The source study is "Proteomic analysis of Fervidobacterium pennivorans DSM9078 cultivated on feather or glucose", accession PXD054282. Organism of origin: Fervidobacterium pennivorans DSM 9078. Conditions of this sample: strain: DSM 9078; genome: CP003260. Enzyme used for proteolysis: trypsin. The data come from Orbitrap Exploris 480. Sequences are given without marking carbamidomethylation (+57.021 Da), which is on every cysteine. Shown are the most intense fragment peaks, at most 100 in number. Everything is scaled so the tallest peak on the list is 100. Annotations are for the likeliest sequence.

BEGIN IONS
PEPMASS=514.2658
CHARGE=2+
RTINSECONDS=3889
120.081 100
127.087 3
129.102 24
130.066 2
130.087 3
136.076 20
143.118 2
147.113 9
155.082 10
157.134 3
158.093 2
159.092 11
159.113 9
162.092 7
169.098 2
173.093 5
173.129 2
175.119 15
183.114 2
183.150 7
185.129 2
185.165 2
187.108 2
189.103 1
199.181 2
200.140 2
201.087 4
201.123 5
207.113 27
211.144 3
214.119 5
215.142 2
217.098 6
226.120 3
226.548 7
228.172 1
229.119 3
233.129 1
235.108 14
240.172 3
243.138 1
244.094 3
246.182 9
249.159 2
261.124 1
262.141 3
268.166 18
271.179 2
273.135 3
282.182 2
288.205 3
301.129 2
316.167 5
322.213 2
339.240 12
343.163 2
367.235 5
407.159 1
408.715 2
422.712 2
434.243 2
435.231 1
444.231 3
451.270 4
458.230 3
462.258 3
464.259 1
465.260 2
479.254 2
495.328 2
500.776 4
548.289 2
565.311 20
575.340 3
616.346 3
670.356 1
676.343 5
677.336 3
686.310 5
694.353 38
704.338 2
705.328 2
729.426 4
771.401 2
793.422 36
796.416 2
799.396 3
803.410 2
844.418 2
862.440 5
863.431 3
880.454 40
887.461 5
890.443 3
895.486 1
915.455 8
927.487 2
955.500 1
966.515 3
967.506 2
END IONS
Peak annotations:
- y1, 175.12
- y2, 288.21
- y3, 451.27
- y4, 565.31
- y5, 694.35
- y6, 793.42
- y7, 880.45
- b2, 235.11
- y1-NH3, 158.09
- y2-NH3, 271.18
- y3-NH3, 434.24
- y4-NH3, 548.29
- y5-H2O, 676.34
- y7-H2O, 862.44
- y7-NH3, 863.43
- b2-H2O, 217.10
- b3-H2O, 316.17
- a2, 207.11
- int. SV-CO, 159.11
- int. SV-H2O, 169.10
- int. SV, 187.11
- int. VE-CO, 201.12
- int. VE, 229.12
- int. EN, 244.09
- int. VEN, 343.16
- int. ENY, 407.16
- Imm-F, 120.08
- Imm-Y, 136.08
Sequence: FSVENYLR [firm]
Modified residues: none
Chemical formula: C47H70N12O14
Theoretical neutral mass: 1026.5134 Da
Intensity explained: 58%
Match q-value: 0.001
Protein match: Nucleoside-diphosphate-sugar epimerase (Ferpe_0384, H9UAI1)
Position in protein: 149-156